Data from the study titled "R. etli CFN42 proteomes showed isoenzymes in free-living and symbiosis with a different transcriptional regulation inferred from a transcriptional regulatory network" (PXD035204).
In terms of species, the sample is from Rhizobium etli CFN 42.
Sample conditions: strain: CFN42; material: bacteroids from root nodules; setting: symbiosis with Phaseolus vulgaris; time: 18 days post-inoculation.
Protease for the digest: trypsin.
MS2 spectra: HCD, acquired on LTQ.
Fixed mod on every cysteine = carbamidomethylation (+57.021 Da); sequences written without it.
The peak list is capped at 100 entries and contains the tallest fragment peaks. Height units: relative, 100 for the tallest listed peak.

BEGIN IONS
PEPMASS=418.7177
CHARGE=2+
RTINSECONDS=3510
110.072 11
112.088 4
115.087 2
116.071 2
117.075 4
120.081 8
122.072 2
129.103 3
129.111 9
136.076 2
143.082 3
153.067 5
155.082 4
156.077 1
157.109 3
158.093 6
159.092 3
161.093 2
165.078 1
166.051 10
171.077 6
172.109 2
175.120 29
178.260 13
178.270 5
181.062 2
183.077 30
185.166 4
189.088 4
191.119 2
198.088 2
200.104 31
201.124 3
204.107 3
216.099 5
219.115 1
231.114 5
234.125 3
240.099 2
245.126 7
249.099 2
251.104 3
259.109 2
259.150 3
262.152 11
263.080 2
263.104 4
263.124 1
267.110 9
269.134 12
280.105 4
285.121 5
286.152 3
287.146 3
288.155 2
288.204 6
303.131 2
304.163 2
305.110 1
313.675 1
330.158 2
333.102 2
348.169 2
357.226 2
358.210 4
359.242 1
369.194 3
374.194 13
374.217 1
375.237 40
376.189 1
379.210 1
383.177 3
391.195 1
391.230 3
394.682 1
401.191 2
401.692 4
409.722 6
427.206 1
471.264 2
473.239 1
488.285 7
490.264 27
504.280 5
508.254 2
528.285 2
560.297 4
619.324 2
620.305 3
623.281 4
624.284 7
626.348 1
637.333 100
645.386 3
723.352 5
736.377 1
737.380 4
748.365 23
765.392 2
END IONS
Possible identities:
1. AQFDLSR	99%
PTMs: none; Elemental formula: C36H57N11O12; Calculated mass: 835.4188 Da; Precursor error: +2.4 ppm; Intensity explained: 57%; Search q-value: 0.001; Source protein: Probable oxidoreductase protein (RHE_CH03117, Q2K5K3); Position in protein: 273-279; Observed mass: 835.421 Da
Identified fragments: 112.088 (immonium R-NH3); 120.081 (immonium F); 157.109 (y1-H2O); 158.093 (y1-NH3); 172.109 (a2); 175.120 (y1); 183.077 (b2-NH3); 200.104 (b2); 201.124 (int LS); 245.126 (y2-NH3); 262.152 (y2); 263.104 (int FD); 357.226 (y3-H2O); 358.210 (y3-NH3); 374.194 (y6-H2O++); 375.237 (y3); 376.189 (int FDL); 473.239 (y4-NH3); 490.264 (y4); 619.324 (y5-H2O); 620.305 (y5-NH3); 637.333 (y5); 748.365 (y6-NH3); 765.392 (y6)